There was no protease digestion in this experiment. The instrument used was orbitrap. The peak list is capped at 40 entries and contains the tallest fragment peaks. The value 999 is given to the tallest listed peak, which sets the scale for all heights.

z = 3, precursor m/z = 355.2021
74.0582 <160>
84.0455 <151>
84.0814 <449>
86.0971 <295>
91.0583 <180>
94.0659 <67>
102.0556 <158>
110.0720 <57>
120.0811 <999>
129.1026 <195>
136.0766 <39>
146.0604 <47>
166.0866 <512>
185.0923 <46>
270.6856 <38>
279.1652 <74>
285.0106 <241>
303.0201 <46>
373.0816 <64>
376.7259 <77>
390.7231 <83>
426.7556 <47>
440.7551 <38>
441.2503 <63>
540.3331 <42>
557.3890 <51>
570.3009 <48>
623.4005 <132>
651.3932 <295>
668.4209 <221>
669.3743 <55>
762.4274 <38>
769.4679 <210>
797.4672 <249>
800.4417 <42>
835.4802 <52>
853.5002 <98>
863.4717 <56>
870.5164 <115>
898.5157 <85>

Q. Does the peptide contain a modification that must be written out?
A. No modifications to list.

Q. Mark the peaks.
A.
immonium E-18: 84.0455
immonium K-17: 84.0814
immonium E: 102.0556
immonium F: 120.0811
y1: 166.0866
b5(2+): 270.6856
b7-17(2+): 390.7231
b8-18(2+): 440.7551
b8-17(2+): 441.2503
b6-17: 651.3932
b6: 668.4209
a7: 769.4679
b7: 797.4672
a8: 870.5164
b8: 898.5157

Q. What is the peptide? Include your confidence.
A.
- KVRVGQETF [98%]